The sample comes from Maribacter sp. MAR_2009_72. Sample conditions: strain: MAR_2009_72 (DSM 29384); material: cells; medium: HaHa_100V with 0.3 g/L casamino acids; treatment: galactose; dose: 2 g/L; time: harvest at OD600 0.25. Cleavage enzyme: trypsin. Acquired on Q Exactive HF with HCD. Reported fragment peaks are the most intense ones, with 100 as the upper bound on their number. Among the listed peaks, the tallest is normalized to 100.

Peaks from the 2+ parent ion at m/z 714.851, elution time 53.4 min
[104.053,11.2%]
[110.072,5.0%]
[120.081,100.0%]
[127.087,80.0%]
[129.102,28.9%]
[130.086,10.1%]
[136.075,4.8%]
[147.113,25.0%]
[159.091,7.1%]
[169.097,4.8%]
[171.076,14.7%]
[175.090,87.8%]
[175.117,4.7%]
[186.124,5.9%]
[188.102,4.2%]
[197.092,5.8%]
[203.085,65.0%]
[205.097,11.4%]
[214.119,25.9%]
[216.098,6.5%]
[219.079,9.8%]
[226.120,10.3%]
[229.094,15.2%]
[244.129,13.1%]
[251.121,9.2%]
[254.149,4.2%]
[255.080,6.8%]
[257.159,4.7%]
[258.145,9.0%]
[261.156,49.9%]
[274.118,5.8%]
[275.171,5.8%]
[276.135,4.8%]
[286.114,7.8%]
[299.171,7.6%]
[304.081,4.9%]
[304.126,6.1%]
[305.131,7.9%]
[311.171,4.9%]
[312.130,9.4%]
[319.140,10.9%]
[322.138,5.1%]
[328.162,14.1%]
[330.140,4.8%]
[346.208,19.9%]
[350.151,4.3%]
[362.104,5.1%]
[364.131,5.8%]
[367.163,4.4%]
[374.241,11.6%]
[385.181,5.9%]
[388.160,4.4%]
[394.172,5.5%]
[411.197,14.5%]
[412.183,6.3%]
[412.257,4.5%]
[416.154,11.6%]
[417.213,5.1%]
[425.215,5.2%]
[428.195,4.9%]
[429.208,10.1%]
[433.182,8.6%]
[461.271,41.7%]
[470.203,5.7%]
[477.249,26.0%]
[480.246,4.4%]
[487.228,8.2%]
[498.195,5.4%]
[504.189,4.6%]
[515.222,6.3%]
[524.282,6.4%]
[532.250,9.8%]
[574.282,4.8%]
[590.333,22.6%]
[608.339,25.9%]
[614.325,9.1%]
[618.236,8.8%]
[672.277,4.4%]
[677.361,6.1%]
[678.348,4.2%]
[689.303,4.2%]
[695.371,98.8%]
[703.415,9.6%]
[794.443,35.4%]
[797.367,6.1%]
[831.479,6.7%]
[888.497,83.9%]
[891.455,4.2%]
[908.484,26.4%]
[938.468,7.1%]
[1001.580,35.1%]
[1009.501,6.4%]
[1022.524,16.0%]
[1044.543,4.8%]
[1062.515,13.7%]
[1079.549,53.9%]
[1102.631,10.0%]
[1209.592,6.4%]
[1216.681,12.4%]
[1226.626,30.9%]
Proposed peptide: AMFGNNVSFSINK
ID confidence: 0.99
Modified residues: none
Backbone bonds with an ion: 11 of 12
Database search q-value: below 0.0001
Stretches of unproven order: A1-M2
Interpreted peaks: 147.113 -> y1 | 261.156 -> y2 | 374.241 -> y3 | 461.271 -> y4 | 608.339 -> y5 | 695.371 -> y6 | 794.443 -> y7 | 908.484 -> y8 | 1022.524 -> y9 | 1079.549 -> y10 | 1226.626 -> y11 | 203.085 -> b2 | 350.151 -> b3 | 129.102 -> y1-H2O | 130.086 -> y1-NH3 | 244.129 -> y2-NH3 | 590.333 -> y5-H2O | 677.361 -> y6-H2O | 678.348 -> y6-NH3 | 891.455 -> y8-NH3 | 1062.515 -> y10-NH3 | 1209.592 -> y11-NH3 | 504.189 -> b5-NH3 | 618.236 -> b6-NH3 | 175.090 -> a2 | 205.097 -> int(FG) | 229.094 -> int(NN) | 286.114 -> int(GNN) | 319.140 -> int(FGN) | 322.138 -> int(SFS) | 385.181 -> int(GNNV) | 433.182 -> int(FGNN) | 104.053 -> M immonium | 120.081 -> F immonium
Likely interfering peptide: VNNTIGQILMAQK [z=2] - 214.119 -> b2 | 275.171 -> y2 | 328.162 -> b3 | 346.208 -> y3 | 429.208 -> b4 | 477.249 -> y4 | 703.415 -> y6 | 831.479 -> y7 | 888.497 -> y8 | 1001.580 -> y9 | 1102.631 -> y10